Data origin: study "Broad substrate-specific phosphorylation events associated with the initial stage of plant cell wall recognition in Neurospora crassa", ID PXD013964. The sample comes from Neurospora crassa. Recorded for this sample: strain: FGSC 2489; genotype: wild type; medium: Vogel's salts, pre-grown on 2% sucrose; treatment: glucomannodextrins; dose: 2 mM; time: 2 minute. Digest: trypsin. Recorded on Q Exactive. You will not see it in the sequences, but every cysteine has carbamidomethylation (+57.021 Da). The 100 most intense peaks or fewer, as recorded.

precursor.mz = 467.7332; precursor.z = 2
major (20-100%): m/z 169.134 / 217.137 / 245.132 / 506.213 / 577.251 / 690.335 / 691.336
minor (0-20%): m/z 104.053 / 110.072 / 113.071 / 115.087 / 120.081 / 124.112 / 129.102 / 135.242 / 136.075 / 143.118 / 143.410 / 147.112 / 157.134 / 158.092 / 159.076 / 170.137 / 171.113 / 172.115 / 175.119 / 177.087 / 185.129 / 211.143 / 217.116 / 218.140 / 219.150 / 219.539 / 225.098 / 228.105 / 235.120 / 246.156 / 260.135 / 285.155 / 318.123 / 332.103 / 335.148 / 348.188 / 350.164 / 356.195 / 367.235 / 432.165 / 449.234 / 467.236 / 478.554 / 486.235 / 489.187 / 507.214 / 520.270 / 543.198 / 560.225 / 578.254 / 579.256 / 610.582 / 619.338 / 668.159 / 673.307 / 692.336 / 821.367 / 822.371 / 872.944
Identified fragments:
- imm M, 104.053
- internal-IA-CO, 157.134
- y1-NH3, 158.092
- y1, 175.119
- internal-IA, 185.129
- a2, 217.137
- a2 isotope, 218.140
- b2, 245.132
- y2-NH3, 318.123
- internal-GNC, 332.103
- y2, 335.148
- internal-IAGN, 356.195
- y3-NH3, 432.165
- y4-NH3, 489.187
- y4, 506.213
- y4 isotope, 507.214
- y5-NH3, 560.225
- y5, 577.251
- y5 isotope, 578.254
- y5 2nd isotope, 579.256
- y6-NH3, 673.307
- y6, 690.335
- y6 isotope, 691.336
- y6 2nd isotope, 692.336
Peptide call: LMIAGNCR
ID confidence: very high
Monoisotopic mass: 933.4524 Da
Error: -0.6 ppm
Explained intensity: 64%
Backbone bonds with an ion: 5 of 7
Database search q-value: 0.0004
From protein: NADH-ubiquinone oxidoreductase 78 kDa subunit, mitochondrial (nuo78, P24918)
Protein positions: 73-80
Protein's organism: Neurospora crassa
Stretches of unproven order: L1-M2, G5-N6